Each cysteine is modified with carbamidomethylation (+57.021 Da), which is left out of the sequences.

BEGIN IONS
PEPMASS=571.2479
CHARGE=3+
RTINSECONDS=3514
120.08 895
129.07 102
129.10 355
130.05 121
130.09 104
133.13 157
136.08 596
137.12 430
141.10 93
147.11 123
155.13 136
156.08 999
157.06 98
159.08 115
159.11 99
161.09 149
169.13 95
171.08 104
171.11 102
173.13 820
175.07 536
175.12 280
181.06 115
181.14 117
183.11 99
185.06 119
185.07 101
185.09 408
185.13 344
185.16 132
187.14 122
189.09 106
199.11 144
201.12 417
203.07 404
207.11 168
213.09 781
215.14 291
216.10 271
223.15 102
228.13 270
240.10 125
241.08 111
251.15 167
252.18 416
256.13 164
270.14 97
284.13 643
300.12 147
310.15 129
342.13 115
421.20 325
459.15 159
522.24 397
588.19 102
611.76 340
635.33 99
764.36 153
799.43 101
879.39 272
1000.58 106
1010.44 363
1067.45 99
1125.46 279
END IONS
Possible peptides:
1. DSVTSPDMDEITHGAH (near certain, 99%)
PTMs: none; Elemental formula: C69H106N20O29S; Error: +3.7 ppm; Protein match: GTPase-activating protein and VPS9 domain-containing protein 1 (GAPVD1, Q14C86); Taxon: Homo sapiens
Peak annotations:
156.08	y1
284.13	b3-H2O
175.07	a2
203.07	b2
522.24	y5
1010.44	y9
611.76	y11^2+
421.20	y4
1125.46	y10
879.39	y8
459.15	PDMD internal
764.36	y7
300.12	SPD internal
185.06	b2-H2O
635.33	y6

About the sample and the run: The sample was sourced from Homo sapiens. Recorded for this sample: material: cultured cells; fraction: HILIC fraction 12. The experiment used HCD for fragmentation.